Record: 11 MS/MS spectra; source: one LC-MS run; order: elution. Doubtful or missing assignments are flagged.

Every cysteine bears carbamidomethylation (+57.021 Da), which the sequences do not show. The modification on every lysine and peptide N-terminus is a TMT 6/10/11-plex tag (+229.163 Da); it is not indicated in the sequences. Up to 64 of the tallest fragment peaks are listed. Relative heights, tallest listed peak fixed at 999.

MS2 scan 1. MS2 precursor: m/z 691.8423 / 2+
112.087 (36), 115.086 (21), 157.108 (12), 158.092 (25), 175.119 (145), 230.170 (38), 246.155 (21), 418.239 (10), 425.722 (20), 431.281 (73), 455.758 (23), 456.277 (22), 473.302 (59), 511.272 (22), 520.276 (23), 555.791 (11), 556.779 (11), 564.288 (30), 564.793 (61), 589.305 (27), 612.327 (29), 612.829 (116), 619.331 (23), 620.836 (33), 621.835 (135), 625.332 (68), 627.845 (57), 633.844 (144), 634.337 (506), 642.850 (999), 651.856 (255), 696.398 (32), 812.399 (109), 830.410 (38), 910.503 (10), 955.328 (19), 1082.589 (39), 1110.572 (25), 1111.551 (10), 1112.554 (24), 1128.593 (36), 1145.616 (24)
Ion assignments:
112.09 immonium R-NH3
157.11 y1-H2O
158.09 y1-NH3
175.12 y1
230.17 intact tag
246.16 y2
418.24 y4
456.28 b2-NH3
473.30 b2
520.28 b9-H3PO4^2
555.79 b10-H3PO4^2
589.31 y6
642.85 parent-H3PO4^2
696.40 b5-H3PO4
812.40 y9-H3PO4
Sequences that fit:
1. SRPGS[Phospho]GNATAR (confident, 98%)

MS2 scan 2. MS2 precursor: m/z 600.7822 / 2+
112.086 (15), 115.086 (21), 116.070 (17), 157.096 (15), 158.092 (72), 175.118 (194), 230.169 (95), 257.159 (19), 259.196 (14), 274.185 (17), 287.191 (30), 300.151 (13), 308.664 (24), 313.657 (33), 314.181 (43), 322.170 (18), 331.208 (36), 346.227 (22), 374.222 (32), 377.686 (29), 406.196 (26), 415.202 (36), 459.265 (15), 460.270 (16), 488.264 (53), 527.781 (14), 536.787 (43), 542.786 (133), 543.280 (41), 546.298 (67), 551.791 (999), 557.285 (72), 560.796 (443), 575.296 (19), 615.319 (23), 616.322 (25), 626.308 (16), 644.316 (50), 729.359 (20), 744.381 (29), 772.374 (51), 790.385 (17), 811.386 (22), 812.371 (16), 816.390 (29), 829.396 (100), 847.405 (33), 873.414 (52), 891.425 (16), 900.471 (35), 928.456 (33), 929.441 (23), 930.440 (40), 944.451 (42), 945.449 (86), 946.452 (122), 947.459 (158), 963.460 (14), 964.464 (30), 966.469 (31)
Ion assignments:
112.09 immonium R-NH3
157.10 GV internal
158.09 y1-NH3
175.12 y1
230.17 intact tag
257.16 y2-NH3
259.20 a1
274.19 y2
287.19 b1
314.18 y3-NH3
331.21 y3
346.23 a2
374.22 b2
459.27 y4
460.27 a3
488.26 b3
546.30 y5
551.79 parent-H3PO4^2
557.29 b4-H3PO4
615.32 y6-H3PO4
644.32 b5-H3PO4
729.36 y7-H3PO4
772.37 b6-H3PO4
816.39 y8-H3PO4
829.40 b7-H3PO4
Sequences that fit:
1. GSNS[Phospho]SQGVR (leaning, 75%)
2. GSNSS[Phospho]QGVR (doubtful, 20%)
Too few site-determining ions to place the modification firmly.

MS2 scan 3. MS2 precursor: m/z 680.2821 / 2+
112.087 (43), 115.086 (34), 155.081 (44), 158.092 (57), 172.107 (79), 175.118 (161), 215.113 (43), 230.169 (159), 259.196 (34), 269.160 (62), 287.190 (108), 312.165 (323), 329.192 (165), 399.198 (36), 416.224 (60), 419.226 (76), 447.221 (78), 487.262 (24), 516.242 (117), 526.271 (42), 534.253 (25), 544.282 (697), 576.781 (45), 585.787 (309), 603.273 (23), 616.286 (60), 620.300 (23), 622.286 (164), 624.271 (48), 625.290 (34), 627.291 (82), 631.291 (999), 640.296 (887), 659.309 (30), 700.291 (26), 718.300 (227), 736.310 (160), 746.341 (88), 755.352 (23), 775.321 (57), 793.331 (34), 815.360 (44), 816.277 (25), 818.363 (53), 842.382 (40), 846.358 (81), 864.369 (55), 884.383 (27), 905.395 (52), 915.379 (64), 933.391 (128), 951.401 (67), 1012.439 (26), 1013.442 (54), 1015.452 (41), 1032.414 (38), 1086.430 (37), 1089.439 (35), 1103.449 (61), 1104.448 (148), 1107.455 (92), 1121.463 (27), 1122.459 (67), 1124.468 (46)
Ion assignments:
112.09 immonium R-NH3
155.08 PG internal
158.09 y1-NH3
175.12 y1
215.11 y2-NH3
230.17 intact tag
259.20 a1
287.19 b1
312.17 y3-NH3
329.19 y3
399.20 y4-NH3
416.22 y4
419.23 a2
447.22 b2
487.26 y5
516.24 b3-H3PO4
526.27 y6-H2O
544.28 y6
603.27 b4-H3PO4
631.29 parent-H3PO4^2
659.31 y7
718.30 b5-H3PO4
746.34 y8
775.32 b6-H3PO4
815.36 y9-H3PO4
816.28 b5
846.36 b7-H3PO4
933.39 b8-H3PO4
Sequences that fit:
1. GCS[Phospho]SDGASPGR (fairly confident, 85%)
2. GCSS[Phospho]DGASPGR (doubtful, 10%)
Too few site-determining ions to place the modification firmly.

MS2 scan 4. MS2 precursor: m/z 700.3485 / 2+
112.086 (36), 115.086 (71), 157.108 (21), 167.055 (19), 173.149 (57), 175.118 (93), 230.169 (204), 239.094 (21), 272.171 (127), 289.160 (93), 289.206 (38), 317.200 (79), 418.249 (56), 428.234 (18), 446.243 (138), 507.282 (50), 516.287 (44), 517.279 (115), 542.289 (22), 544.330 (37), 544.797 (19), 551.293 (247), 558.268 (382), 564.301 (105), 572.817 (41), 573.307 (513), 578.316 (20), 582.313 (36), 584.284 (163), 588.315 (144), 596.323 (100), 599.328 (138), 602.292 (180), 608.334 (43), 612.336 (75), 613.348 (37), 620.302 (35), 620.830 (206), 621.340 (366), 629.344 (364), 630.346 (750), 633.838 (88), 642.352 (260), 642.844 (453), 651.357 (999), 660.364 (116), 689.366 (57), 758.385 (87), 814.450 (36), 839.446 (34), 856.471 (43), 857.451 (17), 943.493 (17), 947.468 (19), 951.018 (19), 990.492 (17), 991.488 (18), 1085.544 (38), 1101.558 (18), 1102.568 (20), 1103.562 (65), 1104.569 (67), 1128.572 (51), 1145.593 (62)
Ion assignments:
112.09 immonium R-NH3
157.11 y1-H2O
175.12 y1
230.17 intact tag
289.16 y3
289.21 a1
317.20 b1
418.25 a2
428.23 b2-H2O
446.24 b2
507.28 b8-H3PO4^2
517.28 b3
544.33 y5
564.30 b10-H3PO4^2
588.32 b4
613.35 y6-H3PO4
651.36 parent-H3PO4^2
689.37 b5
758.39 b6-H3PO4
856.47 y9-H3PO4
857.45 b7-H3PO4
Sequences that fit:
1. SEAATS[Phospho]VRGGR (confident, 98%)

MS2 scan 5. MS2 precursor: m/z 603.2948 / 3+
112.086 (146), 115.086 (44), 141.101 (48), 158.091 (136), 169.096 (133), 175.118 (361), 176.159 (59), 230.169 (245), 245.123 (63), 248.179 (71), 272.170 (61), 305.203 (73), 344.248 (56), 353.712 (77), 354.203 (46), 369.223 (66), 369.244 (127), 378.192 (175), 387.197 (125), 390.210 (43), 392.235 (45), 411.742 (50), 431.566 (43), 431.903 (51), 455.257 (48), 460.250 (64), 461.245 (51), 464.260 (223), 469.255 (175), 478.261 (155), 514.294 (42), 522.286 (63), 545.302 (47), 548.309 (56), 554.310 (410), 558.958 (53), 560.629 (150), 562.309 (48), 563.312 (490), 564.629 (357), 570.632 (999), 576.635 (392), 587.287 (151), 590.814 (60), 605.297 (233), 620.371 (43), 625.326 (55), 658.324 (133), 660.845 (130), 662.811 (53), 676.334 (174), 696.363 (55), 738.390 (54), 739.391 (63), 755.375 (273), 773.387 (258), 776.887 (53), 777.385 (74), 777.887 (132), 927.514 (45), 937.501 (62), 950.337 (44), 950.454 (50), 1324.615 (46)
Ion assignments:
112.09 immonium R-NH3
141.10 PA-CO internal
158.09 y1-NH3
169.10 PA internal
175.12 y1
230.17 intact tag
245.12 y2-NH3
353.71 b5-H3PO4^2
378.19 y9-H2O^2
387.20 y9^2
390.21 y4
461.25 y5
469.26 b8-H3PO4^2
570.63 parent-H3PO4^3
587.29 y7-H2O
605.30 y7
620.37 b4-NH3
625.33 b12-H3PO4^2
658.32 y8-H2O
660.85 b13-H3PO4^2
662.81 y16-H3PO4^2
676.33 y8
696.36 b14-H3PO4^2
755.38 y9-H2O
773.39 y9
937.50 b8-H3PO4
1324.62 y16-H3PO4
Sequences that fit:
1. RPPGS[Phospho]SGSPAGSAAGSR (tentative, 55%)
2. RPPGSSGS[Phospho]PAGSAAGSR (doubtful, 35%)
Too few site-determining ions to place the modification firmly.

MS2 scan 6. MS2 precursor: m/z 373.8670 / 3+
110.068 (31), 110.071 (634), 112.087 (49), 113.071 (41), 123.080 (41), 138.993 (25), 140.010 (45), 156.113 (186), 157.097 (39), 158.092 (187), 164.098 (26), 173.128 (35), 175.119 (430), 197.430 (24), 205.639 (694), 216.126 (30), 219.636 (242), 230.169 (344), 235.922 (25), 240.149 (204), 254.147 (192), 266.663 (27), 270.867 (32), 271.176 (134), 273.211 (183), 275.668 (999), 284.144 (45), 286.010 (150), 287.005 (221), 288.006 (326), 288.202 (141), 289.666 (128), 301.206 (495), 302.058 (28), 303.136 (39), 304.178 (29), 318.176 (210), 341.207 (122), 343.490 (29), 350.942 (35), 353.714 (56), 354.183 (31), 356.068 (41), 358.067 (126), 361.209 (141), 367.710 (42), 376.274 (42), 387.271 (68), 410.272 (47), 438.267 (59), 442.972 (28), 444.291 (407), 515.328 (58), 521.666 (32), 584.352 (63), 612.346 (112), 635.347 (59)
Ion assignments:
110.07 immonium H
112.09 immonium R-NH3
157.10 GV internal
158.09 y1-NH3
175.12 y1
219.64 b2^2
230.17 intact tag
254.15 b3-H3PO4^2
271.18 y2-NH3
273.21 a1
288.20 y2
289.67 b4-H3PO4^2
301.21 b1
303.14 b3^2
318.18 b5-H3PO4^2
341.21 parent-H3PO4^3
361.21 y7-H3PO4^2
367.71 b6-H3PO4^2
387.27 y3
410.27 a2
438.27 b2
444.29 y4
515.33 y5
584.35 y6-H3PO4
635.35 b5-H3PO4
Sequences that fit:
1. AHS[Phospho]AGVLR (confident, 99%)

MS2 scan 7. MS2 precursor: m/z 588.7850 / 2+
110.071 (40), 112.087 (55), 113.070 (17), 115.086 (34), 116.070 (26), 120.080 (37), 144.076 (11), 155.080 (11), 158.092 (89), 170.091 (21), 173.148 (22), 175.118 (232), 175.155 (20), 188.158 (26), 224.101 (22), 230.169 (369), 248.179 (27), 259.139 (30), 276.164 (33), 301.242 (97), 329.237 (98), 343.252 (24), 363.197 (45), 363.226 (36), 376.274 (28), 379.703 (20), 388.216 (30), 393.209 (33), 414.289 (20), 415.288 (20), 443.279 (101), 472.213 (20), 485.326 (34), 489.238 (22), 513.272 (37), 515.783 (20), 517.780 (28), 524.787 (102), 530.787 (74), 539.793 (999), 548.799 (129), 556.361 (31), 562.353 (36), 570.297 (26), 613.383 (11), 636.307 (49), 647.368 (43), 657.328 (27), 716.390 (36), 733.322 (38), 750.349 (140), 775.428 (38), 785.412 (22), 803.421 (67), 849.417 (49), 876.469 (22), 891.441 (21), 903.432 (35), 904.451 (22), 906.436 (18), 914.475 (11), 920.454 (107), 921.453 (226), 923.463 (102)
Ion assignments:
112.09 immonium R-NH3
120.08 immonium F
158.09 y1-NH3
175.12 y1
230.17 intact tag
259.14 y2-NH3
276.16 y2
301.24 a1
329.24 b1
363.20 y3
415.29 a2
443.28 b2
489.24 y5-H3PO4
539.79 parent-H3PO4^2
562.35 a3
636.31 y6-H3PO4
647.37 b4
716.39 b5-H3PO4
750.35 y7-H3PO4
803.42 b6-H3PO4
Sequences that fit:
1. VNFGS[Phospho]STR (fairly confident, 95%)

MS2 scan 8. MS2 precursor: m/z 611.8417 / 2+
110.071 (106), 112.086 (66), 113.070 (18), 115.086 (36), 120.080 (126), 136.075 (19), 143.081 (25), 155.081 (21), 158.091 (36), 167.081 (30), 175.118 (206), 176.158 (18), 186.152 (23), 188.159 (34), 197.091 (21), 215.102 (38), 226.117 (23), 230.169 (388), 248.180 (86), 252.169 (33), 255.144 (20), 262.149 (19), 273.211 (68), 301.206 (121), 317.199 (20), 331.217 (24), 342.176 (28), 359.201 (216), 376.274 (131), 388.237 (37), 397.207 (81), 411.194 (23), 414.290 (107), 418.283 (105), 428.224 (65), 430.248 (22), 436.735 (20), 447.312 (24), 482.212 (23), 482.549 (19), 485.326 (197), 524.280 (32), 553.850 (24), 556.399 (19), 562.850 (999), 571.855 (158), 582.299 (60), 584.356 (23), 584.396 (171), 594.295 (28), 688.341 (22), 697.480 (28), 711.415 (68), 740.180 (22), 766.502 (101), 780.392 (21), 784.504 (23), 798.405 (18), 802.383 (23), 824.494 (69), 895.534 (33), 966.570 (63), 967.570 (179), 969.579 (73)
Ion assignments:
112.09 immonium R-NH3
158.09 y1-NH3
175.12 y1
230.17 intact tag
262.15 y2
273.21 a1
301.21 b1
342.18 y3-NH3
359.20 y3
414.29 b2
428.22 y4-H3PO4
485.33 b3
556.40 a4
562.85 parent-H3PO4^2
584.40 b4
697.48 b5
711.42 y7-H3PO4
766.50 b6-H3PO4
824.49 y8-H3PO4
Sequences that fit:
1. ALAVLS[Phospho]PSR (confident, 99%)

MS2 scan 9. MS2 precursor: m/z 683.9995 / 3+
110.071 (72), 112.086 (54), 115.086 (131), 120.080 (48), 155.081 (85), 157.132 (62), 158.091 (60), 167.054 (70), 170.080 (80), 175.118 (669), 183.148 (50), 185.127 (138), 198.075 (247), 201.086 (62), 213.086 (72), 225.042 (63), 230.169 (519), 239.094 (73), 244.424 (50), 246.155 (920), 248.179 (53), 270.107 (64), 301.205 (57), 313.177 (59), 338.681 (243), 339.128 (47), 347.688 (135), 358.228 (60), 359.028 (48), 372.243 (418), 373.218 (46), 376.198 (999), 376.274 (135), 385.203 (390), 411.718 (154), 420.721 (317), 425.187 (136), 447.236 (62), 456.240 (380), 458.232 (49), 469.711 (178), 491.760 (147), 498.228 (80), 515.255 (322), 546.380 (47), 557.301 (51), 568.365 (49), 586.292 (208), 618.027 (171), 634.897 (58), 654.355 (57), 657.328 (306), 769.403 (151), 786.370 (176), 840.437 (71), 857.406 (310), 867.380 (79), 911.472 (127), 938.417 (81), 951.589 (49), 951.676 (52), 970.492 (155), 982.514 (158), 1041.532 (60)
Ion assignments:
112.09 immonium R-NH3
155.08 GP internal
157.13 AL-CO internal
158.09 y1-NH3
175.12 y1
185.13 AL internal
201.09 AE internal
213.09 PD internal
230.17 intact tag
246.16 y2
270.11 GPD internal
301.21 b1
372.24 b2
385.20 ALAE internal
458.23 y4
498.23 y5-NH3
515.26 y5
586.29 y6
657.33 y7
769.40 b7-H3PO4
786.37 y8
840.44 b8-H3PO4
857.41 y9
867.38 b7
911.47 b9-H3PO4
938.42 b8
970.49 y10
982.51 b10-H3PO4
1041.53 y11
Sequences that fit:
1. AAPS[Phospho]SSGAAALAEAAGPDAR (tentative, 55%)
2. AAPSS[Phospho]SGAAALAEAAGPDAR (doubtful, 35%)
3. AAPSSS[Phospho]GAAALAEAAGPDAR (doubtful, 5%)
Too few site-determining ions to place the modification firmly.

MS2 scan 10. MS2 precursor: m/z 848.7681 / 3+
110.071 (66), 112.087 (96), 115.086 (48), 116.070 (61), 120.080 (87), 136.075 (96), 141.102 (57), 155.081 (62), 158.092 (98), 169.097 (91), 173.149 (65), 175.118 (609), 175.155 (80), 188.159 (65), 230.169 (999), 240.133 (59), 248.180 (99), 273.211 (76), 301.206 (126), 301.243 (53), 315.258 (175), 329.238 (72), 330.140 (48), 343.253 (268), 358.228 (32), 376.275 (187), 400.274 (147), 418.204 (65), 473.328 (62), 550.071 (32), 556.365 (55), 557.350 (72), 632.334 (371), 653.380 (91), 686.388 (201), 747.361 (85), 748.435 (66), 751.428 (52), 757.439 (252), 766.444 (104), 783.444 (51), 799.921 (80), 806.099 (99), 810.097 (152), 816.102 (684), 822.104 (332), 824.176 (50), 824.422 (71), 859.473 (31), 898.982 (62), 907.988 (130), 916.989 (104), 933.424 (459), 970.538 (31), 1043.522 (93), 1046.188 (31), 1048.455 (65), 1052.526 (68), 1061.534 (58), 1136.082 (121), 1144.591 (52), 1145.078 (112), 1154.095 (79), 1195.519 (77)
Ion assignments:
112.09 immonium R-NH3
120.08 immonium F
155.08 GP internal
158.09 y1-NH3
175.12 y1
230.17 intact tag
315.26 a1
330.14 y3-NH3
343.25 b1
400.27 b2
418.20 y4
632.33 y6
653.38 b5-H3PO4
747.36 y7
757.44 b10-H3PO4^2
816.10 parent-H3PO4^3
907.99 b13-H3PO4^2
933.42 y9
1048.46 y10
1052.53 y18-H3PO4^2
1195.52 y11
Sequences that fit:
1. LGPSS[Phospho]LQKFDGEDLTAGDR (tentative, 45%)
2. LGPS[Phospho]SLQKFDGEDLTAGDR (tentative, 40%)
Too few site-determining ions to place the modification firmly.

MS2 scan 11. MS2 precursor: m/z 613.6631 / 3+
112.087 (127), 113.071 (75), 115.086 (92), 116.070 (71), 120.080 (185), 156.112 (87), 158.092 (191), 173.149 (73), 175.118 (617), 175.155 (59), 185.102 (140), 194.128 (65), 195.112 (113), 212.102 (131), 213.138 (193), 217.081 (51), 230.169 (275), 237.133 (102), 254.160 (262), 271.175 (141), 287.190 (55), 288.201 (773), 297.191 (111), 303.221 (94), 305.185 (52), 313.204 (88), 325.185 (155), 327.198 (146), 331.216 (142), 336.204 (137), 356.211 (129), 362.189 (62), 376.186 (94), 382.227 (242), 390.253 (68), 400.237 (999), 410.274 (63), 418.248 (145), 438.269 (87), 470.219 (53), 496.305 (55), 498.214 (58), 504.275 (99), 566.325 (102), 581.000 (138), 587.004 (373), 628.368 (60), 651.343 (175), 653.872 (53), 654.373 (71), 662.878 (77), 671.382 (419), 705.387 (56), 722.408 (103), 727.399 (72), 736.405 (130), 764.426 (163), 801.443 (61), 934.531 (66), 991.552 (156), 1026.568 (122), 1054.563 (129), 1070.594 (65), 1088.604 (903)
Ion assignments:
112.09 immonium R-NH3
120.08 immonium F
158.09 y1-NH3
175.12 y1
212.10 PGG internal
217.08 SE internal
230.17 intact tag
254.16 PR internal
271.18 y2-NH3
288.20 y2
303.22 a1
325.19 PGGL internal
327.20 b4-H3PO4^2
331.22 b1
376.19 b4^2
400.24 b2-H3PO4
438.27 PGGLL internal
470.22 a2
498.21 b2
504.28 y4
581.00 parent-H3PO4^3
651.34 y5
662.88 b11-H3PO4^2
671.38 y12^2
727.40 b12-H3PO4^2
764.43 y6
934.53 y8
991.55 y9
1070.59 y10-H2O
1088.60 y10
Sequences that fit:
1. TS[Phospho]PRPGGLLFSELR (confident, 99%)

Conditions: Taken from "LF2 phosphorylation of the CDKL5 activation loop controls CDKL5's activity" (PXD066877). Origin (species): Chlamydomonas reinhardtii. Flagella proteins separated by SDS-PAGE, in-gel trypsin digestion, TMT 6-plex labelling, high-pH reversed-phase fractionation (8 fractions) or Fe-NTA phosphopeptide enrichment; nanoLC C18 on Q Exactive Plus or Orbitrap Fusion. The proteins were cleaved with trypsin. The fragments were produced by HCD.